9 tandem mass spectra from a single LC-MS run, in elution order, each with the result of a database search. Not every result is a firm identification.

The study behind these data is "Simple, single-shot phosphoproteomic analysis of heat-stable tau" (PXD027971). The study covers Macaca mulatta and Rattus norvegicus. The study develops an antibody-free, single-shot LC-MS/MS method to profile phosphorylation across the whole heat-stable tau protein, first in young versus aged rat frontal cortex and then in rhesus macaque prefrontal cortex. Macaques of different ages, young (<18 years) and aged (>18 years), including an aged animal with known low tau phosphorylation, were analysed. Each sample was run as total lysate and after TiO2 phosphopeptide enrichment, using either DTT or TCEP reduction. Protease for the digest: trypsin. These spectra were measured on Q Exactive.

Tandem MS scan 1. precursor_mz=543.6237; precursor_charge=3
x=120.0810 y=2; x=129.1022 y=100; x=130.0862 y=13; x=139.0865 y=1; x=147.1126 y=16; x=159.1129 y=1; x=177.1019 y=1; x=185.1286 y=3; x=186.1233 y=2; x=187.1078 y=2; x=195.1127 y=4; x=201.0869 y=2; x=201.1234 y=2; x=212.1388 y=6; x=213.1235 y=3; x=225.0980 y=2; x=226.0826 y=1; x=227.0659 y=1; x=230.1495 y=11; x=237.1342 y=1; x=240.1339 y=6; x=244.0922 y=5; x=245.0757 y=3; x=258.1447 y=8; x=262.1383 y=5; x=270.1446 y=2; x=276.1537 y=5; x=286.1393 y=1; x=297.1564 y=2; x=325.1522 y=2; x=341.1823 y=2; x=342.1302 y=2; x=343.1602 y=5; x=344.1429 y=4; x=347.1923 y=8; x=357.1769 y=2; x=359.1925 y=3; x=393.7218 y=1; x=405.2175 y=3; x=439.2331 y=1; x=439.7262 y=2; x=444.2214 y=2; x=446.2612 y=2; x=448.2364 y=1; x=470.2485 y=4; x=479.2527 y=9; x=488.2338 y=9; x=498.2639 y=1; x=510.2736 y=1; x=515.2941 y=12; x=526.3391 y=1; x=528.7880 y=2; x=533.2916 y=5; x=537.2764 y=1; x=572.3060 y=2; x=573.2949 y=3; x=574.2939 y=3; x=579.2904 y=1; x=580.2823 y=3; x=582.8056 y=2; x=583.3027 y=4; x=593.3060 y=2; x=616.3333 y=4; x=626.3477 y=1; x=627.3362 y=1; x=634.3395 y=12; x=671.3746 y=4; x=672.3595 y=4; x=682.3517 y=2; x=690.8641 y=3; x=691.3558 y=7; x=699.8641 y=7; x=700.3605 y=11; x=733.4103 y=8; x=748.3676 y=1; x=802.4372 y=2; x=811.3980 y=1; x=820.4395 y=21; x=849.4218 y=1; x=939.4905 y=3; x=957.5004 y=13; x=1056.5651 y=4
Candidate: TKENVVHSVTSVAEK isolated at M+1 (0.80); or TKEN[Deamidated]VVHSVTSVAEK (0.10)
The 1 Da shift has two readings: isotope or deamidation.
Annotation (first sequence): 129.1022 y1-H2O, 130.0862 y1-NH3, 147.1126 y1, 159.1129 internal SV-CO, 187.1078 internal SV, 201.0869 internal AE, 201.1234 internal VT, 212.1388 b2-H2O, 213.1235 b2-NH3, 225.0980 internal HS, 226.0826 internal EN-H2O, 230.1495 b2, 237.1342 internal VH, 244.0922 internal EN, 258.1447 y2-H2O, 276.1537 y2, 325.1522 internal ENV-H2O, 341.1823 b3-H2O, 343.1602 internal ENV, 347.1923 y3, 359.1925 b3, 439.2331 b8-H2O++, 439.7262 b8-NH3++, 446.2612 y4, 448.2364 b8++, 470.2485 y9-H2O++, 479.2527 y9++, 528.7880 y10++, 533.2916 y5, 572.3060 b5, 582.8056 b11-H2O++, 583.3027 b11-H2O++ M+1, 616.3333 y6-H2O, 634.3395 y6, 671.3746 b6, 690.8641 y13-H2O++, 691.3558 y13-NH3++, 699.8641 y13++, 700.3605 y13++ M+1, 733.4103 y7, 802.4372 y8-H2O, 820.4395 y8, 939.4905 y9-H2O, 957.5004 y9, 1056.5651 y10

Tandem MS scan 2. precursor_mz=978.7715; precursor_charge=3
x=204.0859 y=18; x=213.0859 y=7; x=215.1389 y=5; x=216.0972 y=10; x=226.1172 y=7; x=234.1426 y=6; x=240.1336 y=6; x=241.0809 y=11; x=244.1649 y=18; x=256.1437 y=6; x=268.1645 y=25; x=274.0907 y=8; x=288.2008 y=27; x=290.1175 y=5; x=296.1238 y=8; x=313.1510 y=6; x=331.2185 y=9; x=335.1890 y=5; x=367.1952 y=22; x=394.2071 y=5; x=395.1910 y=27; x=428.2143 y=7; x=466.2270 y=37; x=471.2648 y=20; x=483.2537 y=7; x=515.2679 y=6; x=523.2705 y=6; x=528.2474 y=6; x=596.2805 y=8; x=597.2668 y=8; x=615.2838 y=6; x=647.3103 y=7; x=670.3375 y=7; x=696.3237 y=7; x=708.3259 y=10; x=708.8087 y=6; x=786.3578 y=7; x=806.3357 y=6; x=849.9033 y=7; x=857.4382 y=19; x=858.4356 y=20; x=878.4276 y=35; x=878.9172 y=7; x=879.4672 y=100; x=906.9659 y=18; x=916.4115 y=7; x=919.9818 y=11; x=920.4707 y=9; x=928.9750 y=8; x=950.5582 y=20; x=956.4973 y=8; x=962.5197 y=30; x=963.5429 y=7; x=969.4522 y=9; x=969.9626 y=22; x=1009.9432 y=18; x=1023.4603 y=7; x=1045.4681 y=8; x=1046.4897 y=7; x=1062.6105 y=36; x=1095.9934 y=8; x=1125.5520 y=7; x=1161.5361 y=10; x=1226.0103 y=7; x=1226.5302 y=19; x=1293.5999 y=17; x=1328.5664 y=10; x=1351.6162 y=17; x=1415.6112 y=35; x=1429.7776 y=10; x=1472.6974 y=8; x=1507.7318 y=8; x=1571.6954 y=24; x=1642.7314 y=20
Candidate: QSPVAMETASTGMAGVSSAM[Oxidation]DHTFSTTSK isolated at M+1 (0.99)
Annotation: 216.0972 b2, 234.1426 y2, 268.1645 internal PVA, 290.1175 internal TGM, 296.1238 b3-NH3, 313.1510 b3, 335.1890 y3, 394.2071 b4-H2O, 395.1910 b4-NH3, 466.2270 b5-NH3, 483.2537 b5, 523.2705 y5, 528.2474 internal PVAME, 596.2805 b6-H2O, 597.2668 b6-NH3, 670.3375 y6, 786.3578 y15++, 1009.9432 y20++, 1023.4603 y9, 1045.4681 y21++, 1095.9934 y22++, 1226.0103 y24++, 1328.5664 y12, 1351.6162 y13-CH4SO, 1415.6112 y13, 1571.6954 y15, 1642.7314 y16

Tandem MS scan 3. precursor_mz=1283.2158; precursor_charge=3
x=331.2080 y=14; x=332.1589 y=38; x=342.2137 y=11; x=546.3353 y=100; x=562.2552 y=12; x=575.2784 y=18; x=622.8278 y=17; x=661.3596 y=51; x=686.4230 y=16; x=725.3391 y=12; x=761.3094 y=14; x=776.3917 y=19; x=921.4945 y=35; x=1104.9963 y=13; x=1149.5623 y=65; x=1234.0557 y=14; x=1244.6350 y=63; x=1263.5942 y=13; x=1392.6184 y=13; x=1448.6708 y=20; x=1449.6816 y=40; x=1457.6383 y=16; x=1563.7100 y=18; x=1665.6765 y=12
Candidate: GQPYATEWSDDESGNPFGGSEAN[Deamidated]GGANPFEDDSKGVR isolated at M+2 (0.85)
Annotation: 331.2080 y3, 332.1589 internal PYA, 546.3353 y5, 575.2784 y10++, 661.3596 y6, 776.3917 y7, 1104.9963 y22++, 1149.5623 y10, 1234.0557 y25++, 1263.5942 y11, 1448.6708 y14, 1449.6816 y14 M+1, 1563.7100 y15

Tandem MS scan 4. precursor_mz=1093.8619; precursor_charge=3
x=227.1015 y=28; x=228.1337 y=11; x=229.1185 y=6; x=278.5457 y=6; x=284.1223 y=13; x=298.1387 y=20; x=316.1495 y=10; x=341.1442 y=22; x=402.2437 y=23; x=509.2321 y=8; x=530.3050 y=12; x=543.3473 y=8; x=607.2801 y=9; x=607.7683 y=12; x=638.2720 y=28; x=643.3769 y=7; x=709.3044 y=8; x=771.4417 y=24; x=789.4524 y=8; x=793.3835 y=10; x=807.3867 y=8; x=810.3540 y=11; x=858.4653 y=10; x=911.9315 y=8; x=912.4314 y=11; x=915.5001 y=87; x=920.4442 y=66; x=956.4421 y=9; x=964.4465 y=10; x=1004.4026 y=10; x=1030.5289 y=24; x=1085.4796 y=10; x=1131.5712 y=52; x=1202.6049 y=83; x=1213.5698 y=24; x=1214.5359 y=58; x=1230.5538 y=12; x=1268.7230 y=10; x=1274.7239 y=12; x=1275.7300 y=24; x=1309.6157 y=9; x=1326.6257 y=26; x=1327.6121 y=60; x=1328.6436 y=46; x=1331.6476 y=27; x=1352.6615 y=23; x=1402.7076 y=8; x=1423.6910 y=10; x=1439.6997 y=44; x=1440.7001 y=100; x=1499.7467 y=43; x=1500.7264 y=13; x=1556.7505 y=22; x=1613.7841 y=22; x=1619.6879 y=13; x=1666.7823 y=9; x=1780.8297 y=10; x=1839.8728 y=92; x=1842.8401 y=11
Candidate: LPHN[Deamidated]ATTGYEELLPEGGPAEATDGSGALQGGLR (0.85)
Annotation: 227.1015 internal PE, 228.1337 internal GGL, 284.1223 internal PEG, 298.1387 internal PAE, 341.1442 internal PEGG, 402.2437 y4, 509.2321 internal PEGGPA, 530.3050 y5, 607.7683 b11++, 643.3769 y6, 771.4417 y8, 793.3835 b8, 807.3867 y18++, 858.4653 y9, 911.9315 y20-NH3++, 912.4314 y20-NH3++ M+1, 915.5001 y10, 920.4442 y20++, 956.4421 b9, 1030.5289 y11, 1085.4796 b10, 1131.5712 y12, 1202.6049 y13, 1214.5359 b11, 1309.6157 b12-H2O, 1327.6121 b12, 1331.6476 y14, 1402.7076 y15, 1423.6910 b13-NH3, 1440.7001 b13, 1499.7467 y16, 1556.7505 y17, 1613.7841 y18, 1666.7823 b15, 1780.8297 b17, 1839.8728 y20

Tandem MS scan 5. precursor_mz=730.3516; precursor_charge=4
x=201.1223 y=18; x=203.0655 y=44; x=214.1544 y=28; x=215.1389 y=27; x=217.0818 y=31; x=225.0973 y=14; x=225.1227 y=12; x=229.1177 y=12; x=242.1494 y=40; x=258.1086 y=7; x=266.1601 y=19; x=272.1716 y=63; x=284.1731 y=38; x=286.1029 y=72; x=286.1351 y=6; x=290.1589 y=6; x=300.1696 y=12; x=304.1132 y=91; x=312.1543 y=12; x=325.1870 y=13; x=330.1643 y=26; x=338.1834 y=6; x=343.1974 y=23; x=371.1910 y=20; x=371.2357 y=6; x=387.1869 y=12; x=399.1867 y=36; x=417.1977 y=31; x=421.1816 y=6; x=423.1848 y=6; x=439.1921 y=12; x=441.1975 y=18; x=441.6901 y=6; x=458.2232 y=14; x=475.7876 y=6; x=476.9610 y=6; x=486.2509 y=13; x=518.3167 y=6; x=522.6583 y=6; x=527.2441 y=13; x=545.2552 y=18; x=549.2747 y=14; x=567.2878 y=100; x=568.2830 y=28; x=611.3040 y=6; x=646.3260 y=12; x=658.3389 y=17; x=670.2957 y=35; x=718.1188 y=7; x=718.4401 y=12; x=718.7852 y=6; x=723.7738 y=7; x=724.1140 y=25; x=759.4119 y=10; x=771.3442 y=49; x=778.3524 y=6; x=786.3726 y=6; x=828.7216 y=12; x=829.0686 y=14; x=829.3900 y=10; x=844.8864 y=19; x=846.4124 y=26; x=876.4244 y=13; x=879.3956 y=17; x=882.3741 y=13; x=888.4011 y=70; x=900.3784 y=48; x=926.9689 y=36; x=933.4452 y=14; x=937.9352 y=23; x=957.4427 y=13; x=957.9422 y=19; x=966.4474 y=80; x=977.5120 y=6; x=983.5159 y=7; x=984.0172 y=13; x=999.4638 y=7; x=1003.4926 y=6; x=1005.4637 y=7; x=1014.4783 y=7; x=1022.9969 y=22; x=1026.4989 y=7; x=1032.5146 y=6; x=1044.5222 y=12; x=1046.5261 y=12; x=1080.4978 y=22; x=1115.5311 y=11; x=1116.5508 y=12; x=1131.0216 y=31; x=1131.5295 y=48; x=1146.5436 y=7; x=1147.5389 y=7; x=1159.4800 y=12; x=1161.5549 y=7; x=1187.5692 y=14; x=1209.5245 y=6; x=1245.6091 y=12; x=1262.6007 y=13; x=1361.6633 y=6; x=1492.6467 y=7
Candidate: SDTLQITDLGVSGAREEFVETCPGEHK (0.99)
Annotation: 201.1223 internal DL-CO, 203.0655 b2, 214.1544 internal LQ-CO, 215.1389 internal TL, 217.0818 internal DT, 229.1177 internal DL, 242.1494 internal LQ, 266.1601 y2-H2O, 284.1731 y2, 286.1029 b3-H2O, 304.1132 b3, 312.1543 internal DTL-H2O, 325.1870 internal TLQ-H2O, 330.1643 internal DTL, 343.1974 internal TLQ, 387.1869 internal TDLG, 399.1867 b4-H2O, 417.1977 b4, 421.1816 internal PGEH, 441.6901 y8-H2O++, 458.2232 internal DTLQ, 527.2441 b5-H2O, 545.2552 b5, 549.2747 y5-H2O, 567.2878 y5, 658.3389 b6, 670.2957 y6, 771.3442 y7, 844.8864 y15++, 879.3956 y16-H2O++, 882.3741 y8-H2O, 888.4011 y16++, 900.3784 y8, 937.9352 y17++, 957.4427 y18-H2O++, 957.9422 y18-NH3++, 966.4474 y18++, 1014.4783 y19-NH3++, 1022.9969 y19++, 1026.4989 b10-H2O, 1044.5222 b10, 1080.4978 y20++, 1131.0216 y21++, 1131.5295 y21++ M+1, 1187.5692 y22++

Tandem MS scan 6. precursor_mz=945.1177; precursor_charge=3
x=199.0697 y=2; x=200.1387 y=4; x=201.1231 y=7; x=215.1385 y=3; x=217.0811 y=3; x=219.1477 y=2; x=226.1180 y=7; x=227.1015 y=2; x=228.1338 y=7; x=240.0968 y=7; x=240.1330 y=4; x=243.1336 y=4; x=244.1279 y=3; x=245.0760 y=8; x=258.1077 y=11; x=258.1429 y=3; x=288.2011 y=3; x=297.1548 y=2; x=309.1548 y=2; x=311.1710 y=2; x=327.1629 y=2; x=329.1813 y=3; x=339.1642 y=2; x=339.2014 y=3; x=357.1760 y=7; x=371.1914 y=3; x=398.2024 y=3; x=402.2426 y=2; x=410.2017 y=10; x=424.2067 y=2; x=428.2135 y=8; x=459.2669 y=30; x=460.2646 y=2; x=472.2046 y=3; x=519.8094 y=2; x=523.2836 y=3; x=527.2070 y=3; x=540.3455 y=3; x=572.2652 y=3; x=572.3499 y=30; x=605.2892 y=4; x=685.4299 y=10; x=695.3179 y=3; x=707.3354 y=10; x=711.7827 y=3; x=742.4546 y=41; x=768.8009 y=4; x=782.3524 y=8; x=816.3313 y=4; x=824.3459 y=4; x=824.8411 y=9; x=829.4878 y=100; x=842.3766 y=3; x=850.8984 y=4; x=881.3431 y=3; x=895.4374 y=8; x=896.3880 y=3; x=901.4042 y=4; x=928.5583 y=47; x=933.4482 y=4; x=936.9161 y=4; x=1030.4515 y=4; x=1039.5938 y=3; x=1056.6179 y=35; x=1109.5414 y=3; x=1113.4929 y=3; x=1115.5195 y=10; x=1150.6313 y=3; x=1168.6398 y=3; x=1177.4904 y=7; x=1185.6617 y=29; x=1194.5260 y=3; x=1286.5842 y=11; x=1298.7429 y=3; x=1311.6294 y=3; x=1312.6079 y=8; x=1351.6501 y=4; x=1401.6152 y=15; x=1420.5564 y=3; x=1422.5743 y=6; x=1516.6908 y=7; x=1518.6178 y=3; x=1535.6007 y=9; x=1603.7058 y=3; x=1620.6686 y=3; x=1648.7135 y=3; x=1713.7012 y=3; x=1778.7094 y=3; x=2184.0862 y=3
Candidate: VTNDAREN[Deamidated]EM[Oxidation]DENLEQVSGIIGNLR (0.85); or VTNDAR[Deamidated]ENEM[Oxidation]DENLEQVSGIIGNLR (0.05)
The site of the modification is ambiguous.
Annotation (first sequence): 200.1387 internal NL-CO, 201.1231 b2, 215.1385 internal LE-CO, 217.0811 internal EN[Deamidated]-CO, 226.1180 internal VSG-H2O, 228.1338 internal NL, 240.0968 internal EQ-H2O, 240.1330 internal SGI-H2O, 243.1336 internal LE, 244.1279 internal VSG, 245.0760 internal EN[Deamidated], 258.1077 internal EQ, 258.1429 internal SGI, 288.2011 y2, 297.1548 b3-H2O, 339.1642 internal ENL-H2O, 357.1760 internal ENL, 371.1914 internal LEQ, 402.2426 y3, 459.2669 y4, 472.2046 internal DENL, 519.8094 y10-H2O++, 572.3499 y5, 685.4299 y6, 742.4546 y7, 816.3313 b14-NH3++, 824.8411 b14++, 829.4878 y8, 901.4042 b8, 928.5583 y9, 1030.4515 b9, 1039.5938 y10-NH3, 1056.6179 y10, 1168.6398 y11-NH3, 1177.4904 b10, 1185.6617 y11, 1298.7429 y12, 1535.6007 b13

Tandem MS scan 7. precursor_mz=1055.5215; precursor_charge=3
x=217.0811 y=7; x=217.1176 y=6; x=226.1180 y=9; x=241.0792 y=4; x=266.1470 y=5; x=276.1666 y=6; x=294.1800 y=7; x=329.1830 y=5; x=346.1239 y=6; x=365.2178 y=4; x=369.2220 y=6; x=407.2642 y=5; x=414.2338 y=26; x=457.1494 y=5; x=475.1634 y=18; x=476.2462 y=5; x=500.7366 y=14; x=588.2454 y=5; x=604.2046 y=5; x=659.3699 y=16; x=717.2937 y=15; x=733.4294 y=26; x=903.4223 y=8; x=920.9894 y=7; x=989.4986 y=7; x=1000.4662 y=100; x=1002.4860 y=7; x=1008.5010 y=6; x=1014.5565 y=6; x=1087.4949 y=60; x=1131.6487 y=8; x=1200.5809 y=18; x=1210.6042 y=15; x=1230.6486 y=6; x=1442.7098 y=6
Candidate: SEEEIEPM[Oxidation]EGPAPPVLIQLSPPNTDAETR isolated at M+2 (0.35); or SEEEIEP[Oxidation]MEGPAPPVLIQLSPPNTDAETR isolated at M+2 (0.10); or SEEEIEPMEGP[Oxidation]APPVLIQLSPPNTDAETR isolated at M+2 (0.10); or SEEEIEPMEGPAP[Oxidation]PVLIQLSPPNTDAETR isolated at M+2 (0.10)
The site of the modification is ambiguous.
Annotation (first sequence): 217.0811 b2, 226.1180 internal GPA, 266.1470 internal PAP, 276.1666 y2, 294.1800 internal PPV, 329.1830 internal QLS, 346.1239 b3, 365.2178 internal APPV, 407.2642 internal PPVL, 457.1494 b4-H2O, 475.1634 b4, 476.2462 y4, 500.7366 y9++, 588.2454 b5, 717.2937 b6, 903.4223 y8, 1000.4662 y9, 1087.4949 y10, 1200.5809 y11

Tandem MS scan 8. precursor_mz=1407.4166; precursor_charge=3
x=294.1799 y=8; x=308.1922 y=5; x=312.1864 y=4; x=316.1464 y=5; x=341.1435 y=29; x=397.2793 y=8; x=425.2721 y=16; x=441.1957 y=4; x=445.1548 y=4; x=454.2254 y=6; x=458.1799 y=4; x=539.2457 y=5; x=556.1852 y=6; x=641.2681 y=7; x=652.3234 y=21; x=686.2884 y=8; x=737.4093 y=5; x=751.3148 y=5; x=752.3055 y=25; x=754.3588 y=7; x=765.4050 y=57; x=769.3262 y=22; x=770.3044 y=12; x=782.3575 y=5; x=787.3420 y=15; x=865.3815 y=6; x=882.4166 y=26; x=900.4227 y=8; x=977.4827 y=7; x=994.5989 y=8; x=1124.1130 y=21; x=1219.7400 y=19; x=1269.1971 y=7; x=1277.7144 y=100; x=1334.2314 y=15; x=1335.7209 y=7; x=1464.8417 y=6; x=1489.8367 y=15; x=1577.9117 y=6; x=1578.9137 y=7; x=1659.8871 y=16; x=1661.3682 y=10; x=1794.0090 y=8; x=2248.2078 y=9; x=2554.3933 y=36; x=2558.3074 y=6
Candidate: QAEEDLTLPQDPTIIPPLPLQDTDLSSAPKPVAAATIVPR isolated at M+2 (0.80); or QAEEDLTLPQ[Deamidated]DPTIIPPLPLQDTDLSSAPKPVAAATIVPR isolated at M+1 (0.05)
The 1 Da shift has two readings: isotope or deamidation.
Annotation (first sequence): 294.1799 internal TLP-H2O, 308.1922 internal IPP, 312.1864 internal TLP, 316.1464 internal DLS, 341.1435 internal PQD, 425.2721 internal LTLP, 445.1548 internal AEED, 454.2254 internal LPQD, 458.1799 b4, 556.1852 b5-NH3, 652.3234 internal PQDPTI, 686.2884 b6, 769.3262 b7-H2O, 770.3044 b7-NH3, 787.3420 b7, 882.4166 b8-H2O, 900.4227 b8, 994.5989 y10, 1124.1130 y22++, 1219.7400 y12, 1269.1971 y25-NH3++, 1277.7144 y25++, 1334.2314 y26++, 1464.8417 y15, 1489.8367 y29++, 1577.9117 y16, 1578.9137 y16 M+1, 1659.8871 y32++, 1661.3682 b31++, 1794.0090 y18, 2554.3933 y25

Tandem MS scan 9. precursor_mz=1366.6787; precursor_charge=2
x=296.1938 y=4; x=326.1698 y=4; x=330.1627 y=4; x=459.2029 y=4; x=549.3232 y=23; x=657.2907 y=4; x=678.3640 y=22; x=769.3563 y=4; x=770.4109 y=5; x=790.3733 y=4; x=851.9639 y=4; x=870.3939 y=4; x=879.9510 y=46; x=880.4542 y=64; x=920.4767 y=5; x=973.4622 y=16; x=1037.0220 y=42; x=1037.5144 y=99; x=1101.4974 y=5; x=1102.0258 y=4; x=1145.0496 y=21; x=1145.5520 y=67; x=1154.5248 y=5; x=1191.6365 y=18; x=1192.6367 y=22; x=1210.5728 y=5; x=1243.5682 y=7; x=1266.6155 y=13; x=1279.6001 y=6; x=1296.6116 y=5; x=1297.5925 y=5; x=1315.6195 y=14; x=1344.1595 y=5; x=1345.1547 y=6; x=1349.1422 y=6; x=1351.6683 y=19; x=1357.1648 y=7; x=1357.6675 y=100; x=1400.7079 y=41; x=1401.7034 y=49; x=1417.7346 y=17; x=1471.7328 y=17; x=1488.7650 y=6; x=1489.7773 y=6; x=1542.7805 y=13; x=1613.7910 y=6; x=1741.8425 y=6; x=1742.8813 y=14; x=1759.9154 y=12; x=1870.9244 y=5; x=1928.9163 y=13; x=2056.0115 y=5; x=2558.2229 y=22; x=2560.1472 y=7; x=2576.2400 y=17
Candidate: LSLESEGAGEGAAAAPELSALEEAFRR isolated at M+1 (0.90)
Annotation: 296.1938 b3-H2O, 330.1627 internal SLE, 459.2029 internal LESE, 549.3232 y4, 678.3640 y5, 769.3563 b8-H2O, 790.3733 y6-NH3, 879.9510 y17++, 880.4542 y17++ M+1, 920.4767 y7, 1037.0220 y21++, 1037.5144 y21++ M+1, 1101.4974 b12, 1145.0496 y23++, 1145.5520 y23++ M+1, 1154.5248 b13-H2O, 1191.6365 y10, 1192.6367 y10 M+1, 1243.5682 b14, 1296.6116 b15-H2O, 1357.1648 parent-H2O++, 1357.6675 parent-NH3++, 1400.7079 y12-NH3, 1401.7034 y12-NH3 M+1, 1417.7346 y12, 1471.7328 y13-NH3, 1488.7650 y13, 1489.7773 y13 M+1, 1542.7805 y14-NH3, 1870.9244 y18-NH3, 2056.0115 y21-NH3